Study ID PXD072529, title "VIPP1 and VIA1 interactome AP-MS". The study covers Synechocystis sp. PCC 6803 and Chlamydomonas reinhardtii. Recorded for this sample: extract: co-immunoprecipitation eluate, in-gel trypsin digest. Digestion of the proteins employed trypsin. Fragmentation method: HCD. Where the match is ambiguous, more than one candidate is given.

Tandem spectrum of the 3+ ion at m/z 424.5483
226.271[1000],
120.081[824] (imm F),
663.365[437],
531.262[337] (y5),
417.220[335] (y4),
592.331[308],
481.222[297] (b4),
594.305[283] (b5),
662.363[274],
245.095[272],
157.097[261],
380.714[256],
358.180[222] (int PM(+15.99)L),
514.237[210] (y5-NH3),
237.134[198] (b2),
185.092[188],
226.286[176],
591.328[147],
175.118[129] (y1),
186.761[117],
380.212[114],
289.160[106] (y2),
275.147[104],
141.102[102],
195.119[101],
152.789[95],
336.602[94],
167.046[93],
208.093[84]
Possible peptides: {"VHPM(+15.99)LFNGANR": 0.99}
Precursor error: -0.8 ppm
Matched intensity: 41%
Bond coverage: 7 of 10
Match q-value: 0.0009
Protein match: Uncharacterized protein (CHLRE_08g368500v5, A8J450)
Residues: 105-115
Species: Chlamydomonas reinhardtii
Observed mass: 1270.623 Da